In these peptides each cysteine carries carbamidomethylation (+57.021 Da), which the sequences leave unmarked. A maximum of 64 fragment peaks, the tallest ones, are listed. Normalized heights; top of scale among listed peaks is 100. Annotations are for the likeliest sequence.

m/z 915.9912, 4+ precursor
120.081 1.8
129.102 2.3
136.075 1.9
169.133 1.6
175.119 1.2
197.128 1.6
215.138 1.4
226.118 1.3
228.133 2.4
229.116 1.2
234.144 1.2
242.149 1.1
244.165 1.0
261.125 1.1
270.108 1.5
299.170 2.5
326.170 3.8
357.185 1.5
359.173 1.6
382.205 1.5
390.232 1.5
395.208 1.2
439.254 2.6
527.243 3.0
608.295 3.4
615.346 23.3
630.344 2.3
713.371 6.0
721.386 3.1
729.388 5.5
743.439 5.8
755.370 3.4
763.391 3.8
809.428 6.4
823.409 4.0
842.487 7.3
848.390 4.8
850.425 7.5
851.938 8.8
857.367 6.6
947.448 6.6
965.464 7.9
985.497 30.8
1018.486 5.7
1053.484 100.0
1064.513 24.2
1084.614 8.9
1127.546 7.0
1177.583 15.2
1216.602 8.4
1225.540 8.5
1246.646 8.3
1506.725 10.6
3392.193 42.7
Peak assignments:
120.08  Imm-F
129.10  y1-H2O
215.14  a2
234.14  y2
299.17  y6-H2O++
326.17  int PVE
382.21  int PQGV
390.23  y4
439.25  int PVEI
608.30  b5
615.35  y6
721.39  b6
743.44  y7
809.43  y16++
850.43  b7
851.94  b15++
947.45  b8-H2O
965.46  b8
1064.51  b9
1084.61  y10
1177.58  b10
1246.65  b11-H2O
First choice: ELLDHLEDVLSNKPVEIVGGSQGFVEIKPQGVSK
P(correct): 90%
Alternative assignments: none
Monoisotopic mass: 3659.9410 Da; Bond coverage: 13 of 33; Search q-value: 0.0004; Measured neutral mass: 3659.936 Da; Order taken from the database: E1-H5, S11-V15, E16-V18, G19-F24, V25-I27, P29-Q30, G31-V32, S33-K34

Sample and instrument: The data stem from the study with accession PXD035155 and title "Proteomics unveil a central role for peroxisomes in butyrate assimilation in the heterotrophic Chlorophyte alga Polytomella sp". Material from Polytomella sp. SAG 198.80 was analysed. Conditions of this sample: strain: SAG 198.80; material: cells; medium: HBP medium with butyrate (1 gC/L); time: exponential growth phase. Digested with trypsin. Spectra from Q Exactive HF.